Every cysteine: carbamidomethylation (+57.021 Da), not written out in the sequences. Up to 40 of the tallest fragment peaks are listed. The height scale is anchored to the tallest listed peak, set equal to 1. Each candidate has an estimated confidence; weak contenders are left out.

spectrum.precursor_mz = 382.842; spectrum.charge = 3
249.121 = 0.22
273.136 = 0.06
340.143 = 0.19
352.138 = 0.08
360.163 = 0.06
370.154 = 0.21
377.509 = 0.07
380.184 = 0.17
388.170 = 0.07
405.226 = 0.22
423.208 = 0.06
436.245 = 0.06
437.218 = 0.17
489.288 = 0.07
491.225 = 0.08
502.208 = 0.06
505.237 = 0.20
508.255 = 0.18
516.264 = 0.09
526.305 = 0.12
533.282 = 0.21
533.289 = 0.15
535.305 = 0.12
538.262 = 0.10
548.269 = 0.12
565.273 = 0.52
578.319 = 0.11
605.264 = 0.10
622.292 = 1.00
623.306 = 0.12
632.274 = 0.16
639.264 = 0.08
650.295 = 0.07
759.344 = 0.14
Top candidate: HSYHGGAFDR
Match confidence: 99%
Calculated monoisotopic mass: 1145.5003 Da
Share of listed intensity explained: 53%
Bond coverage: 6 of 9
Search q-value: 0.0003
Observed mass: 1145.504 Da
Identified fragments: 437.218 [y3]; 508.255 [y4]; 565.273 [y5]; 622.292 [y6]; 759.344 [y7]; 380.184 [y7++]; 505.237 [y9++]; 639.264 [b6]; 491.225 [y4-NH3]; 605.264 [y6-NH3]; 370.154 [b3-H2O]; 360.163 [a3]

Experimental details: Enzymatic digestion was performed using trypsin. MS instrument: timsTOF HT.